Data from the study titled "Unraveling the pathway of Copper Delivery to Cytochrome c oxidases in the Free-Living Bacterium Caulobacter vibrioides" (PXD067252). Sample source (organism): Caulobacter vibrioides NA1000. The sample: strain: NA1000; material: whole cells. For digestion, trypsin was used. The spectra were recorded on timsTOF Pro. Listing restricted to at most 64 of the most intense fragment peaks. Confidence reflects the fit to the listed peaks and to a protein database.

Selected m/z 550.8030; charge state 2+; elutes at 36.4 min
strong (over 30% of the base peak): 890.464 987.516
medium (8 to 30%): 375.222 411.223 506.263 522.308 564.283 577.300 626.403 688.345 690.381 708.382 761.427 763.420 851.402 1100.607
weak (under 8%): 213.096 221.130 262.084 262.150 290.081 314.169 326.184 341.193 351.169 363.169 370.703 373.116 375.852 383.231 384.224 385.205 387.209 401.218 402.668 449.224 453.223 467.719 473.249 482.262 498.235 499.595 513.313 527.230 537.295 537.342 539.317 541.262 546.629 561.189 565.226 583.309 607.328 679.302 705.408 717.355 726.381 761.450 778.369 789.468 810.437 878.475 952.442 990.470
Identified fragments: 375.222: y3 +VEK, 506.263: y4 +M, 577.300: y5 +A, 690.381: y6 +L, 761.427: y7 +A, 890.464: y8 +E, 987.516: y9 +P, 411.223: b4, 726.381: b7 +LAM, 383.231: a4, 314.169: int EAL, 385.205: int EALA, 482.262: int PEALA
Sequences that fit:
- LPEALAMVEK [0.99]
Elemental formula: C49H85N11O15S | Calculated monoisotopic mass: 1099.5947 Da | Precursor error: -3.0 ppm | Matched intensity: 47% | Bonds covered: 7 of 9 | Protein: Tetratricopeptide repeat family protein (CCNA_01396, A0A0H3C996) | Protein positions: 463-472 | Organism: Caulobacter vibrioides | Observed mass: 1099.591 Da